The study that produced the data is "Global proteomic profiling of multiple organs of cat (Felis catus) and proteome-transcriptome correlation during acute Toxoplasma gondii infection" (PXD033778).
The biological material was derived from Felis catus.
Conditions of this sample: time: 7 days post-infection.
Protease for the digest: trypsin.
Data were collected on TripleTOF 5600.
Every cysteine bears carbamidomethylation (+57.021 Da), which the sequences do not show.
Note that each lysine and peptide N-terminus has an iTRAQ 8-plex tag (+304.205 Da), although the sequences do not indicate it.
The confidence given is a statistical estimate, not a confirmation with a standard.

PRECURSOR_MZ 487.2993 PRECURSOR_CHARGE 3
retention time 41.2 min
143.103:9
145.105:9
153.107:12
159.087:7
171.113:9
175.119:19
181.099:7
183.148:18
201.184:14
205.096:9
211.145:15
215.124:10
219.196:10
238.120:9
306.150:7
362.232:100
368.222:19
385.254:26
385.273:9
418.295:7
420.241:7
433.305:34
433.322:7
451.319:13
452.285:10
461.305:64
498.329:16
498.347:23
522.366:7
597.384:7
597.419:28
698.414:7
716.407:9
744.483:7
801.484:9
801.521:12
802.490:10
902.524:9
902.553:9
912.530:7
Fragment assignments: {"175.119": "y1", "385.254": "y3", "498.347": "y4", "597.419": "y5", "744.483": "y6", "801.484": "y7", "902.553": "y8", "362.232": "b1", "461.305": "b2", "368.222": "y3-NH3", "698.414": "b5-H2O", "433.305": "a2", "183.148": "int(LP-CO)", "211.145": "int(LP)"}
Putative IDs: {"GVPTGFVLPIR": 0.99}
Monoisotopic mass: 1458.8865 Da
Error: -7.2 ppm
Bonds covered: 9 of 10
Protein's organism: Felis catus
Precursor neutral mass: 1458.876 Da